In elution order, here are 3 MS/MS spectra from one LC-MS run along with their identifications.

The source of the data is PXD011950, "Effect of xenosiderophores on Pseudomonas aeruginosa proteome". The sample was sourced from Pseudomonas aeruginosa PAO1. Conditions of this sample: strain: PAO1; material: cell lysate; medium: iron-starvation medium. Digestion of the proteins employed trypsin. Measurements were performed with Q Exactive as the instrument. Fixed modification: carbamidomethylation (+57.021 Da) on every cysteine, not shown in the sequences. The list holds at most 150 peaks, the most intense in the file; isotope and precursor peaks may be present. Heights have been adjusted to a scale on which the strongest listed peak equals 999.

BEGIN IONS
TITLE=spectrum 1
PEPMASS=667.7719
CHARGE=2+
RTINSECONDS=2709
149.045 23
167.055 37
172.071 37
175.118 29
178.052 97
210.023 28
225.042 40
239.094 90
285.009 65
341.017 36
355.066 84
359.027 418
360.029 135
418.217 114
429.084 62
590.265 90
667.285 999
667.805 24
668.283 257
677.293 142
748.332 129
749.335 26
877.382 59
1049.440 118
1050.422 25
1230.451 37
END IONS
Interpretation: NGNGDEASGDGWR, probability 99%
Elemental formula: C52H75N19O23
Monoisotopic mass: 1333.5283 Da
Matched intensity: 20%
Fragment matches: 175.118 = y1, 418.217 = y3, 590.265 = y5, 677.293 = y6, 748.332 = y7, 877.382 = y8, 172.071 = b2, 749.335 = y7 M+1

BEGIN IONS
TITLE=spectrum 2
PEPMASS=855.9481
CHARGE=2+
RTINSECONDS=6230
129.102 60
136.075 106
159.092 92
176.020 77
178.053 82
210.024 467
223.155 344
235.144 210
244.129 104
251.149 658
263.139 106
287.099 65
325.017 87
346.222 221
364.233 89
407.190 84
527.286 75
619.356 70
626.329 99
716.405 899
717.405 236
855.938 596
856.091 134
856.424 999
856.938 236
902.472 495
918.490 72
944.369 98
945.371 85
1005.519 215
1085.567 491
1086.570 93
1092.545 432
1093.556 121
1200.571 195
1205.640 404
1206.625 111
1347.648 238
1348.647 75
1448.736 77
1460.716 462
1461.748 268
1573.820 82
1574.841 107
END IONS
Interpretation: HLLFDGPAASSLTPER, probability 90%
Elemental formula: C76H119N21O24
Monoisotopic mass: 1709.8737 Da
Matched intensity: 35%
Fragment matches: 1085.567 = y11, 1200.571 = y12, 1347.648 = y13, 1460.716 = y14, 1573.820 = y15, 251.149 = b2, 364.233 = b3, 626.329 = b5, 346.222 = b3-H2O, 223.155 = a2, 855.938 = precursor^2, 1086.570 = y11 M+1, 1348.647 = y13 M+1

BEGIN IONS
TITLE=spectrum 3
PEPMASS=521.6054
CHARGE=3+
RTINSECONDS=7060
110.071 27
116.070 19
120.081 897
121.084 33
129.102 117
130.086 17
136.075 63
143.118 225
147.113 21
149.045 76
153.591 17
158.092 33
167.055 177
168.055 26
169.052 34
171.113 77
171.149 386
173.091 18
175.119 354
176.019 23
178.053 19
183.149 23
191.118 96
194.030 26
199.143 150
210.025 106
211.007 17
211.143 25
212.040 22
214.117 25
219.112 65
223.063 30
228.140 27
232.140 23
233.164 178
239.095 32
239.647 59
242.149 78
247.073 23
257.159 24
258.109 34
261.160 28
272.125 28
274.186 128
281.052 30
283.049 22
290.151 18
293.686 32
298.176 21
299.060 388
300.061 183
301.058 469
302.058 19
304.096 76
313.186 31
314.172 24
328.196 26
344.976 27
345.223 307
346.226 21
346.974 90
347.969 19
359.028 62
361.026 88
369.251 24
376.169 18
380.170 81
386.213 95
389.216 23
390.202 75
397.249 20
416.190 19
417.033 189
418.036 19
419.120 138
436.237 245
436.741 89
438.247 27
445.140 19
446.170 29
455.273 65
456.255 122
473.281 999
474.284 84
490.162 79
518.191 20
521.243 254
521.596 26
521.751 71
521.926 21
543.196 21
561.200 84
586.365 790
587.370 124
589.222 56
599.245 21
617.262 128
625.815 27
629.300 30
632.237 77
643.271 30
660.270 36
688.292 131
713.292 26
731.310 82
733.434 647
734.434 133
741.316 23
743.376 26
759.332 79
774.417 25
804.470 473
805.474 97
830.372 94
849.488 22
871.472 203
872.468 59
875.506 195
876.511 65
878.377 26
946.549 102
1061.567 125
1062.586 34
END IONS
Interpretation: VVDGMDAAAFIQAVR, probability 99%
Elemental formula: C68H111N19O21S
Monoisotopic mass: 1561.7923 Da
Matched intensity: 63%
Fragment matches: 175.119 = y1, 274.186 = y2, 345.223 = y3, 473.281 = y4, 586.365 = y5, 293.686 = y5^2, 733.434 = y6, 804.470 = y7, 875.506 = y8, 946.549 = y9, 1061.567 = y10, 199.143 = b2, 314.172 = b3, 617.262 = b6, 688.292 = b7, 759.332 = b8, 830.372 = b9, 158.092 = y1-NH3, 257.159 = y2-NH3, 328.196 = y3-NH3, 455.273 = y4-H2O, 456.255 = y4-NH3, 599.245 = b6-H2O, 741.316 = b8-H2O, 171.149 = a2, 143.118 = int. AV-CO, 171.113 = int. AV, 191.118 = int. AF-CO, 214.117 = int. AAA, 219.112 = int. AF, 233.164 = int. FI-CO, 242.149 = int. IQ, 247.073 = int. MD, 258.109 = int. DAA, 261.160 = int. FI, 272.125 = int. VDG, 290.151 = int. AAF, 304.096 = int. DGM, 313.186 = int. IQA, 389.216 = int. FIQ, 419.120 = int. DGMD, 120.081 = F immonium, 121.084 = F immonium M+1, 346.226 = y3 M+1, 474.284 = y4 M+1, 587.370 = y5 M+1, 734.434 = y6 M+1, 805.474 = y7 M+1, 876.511 = y8 M+1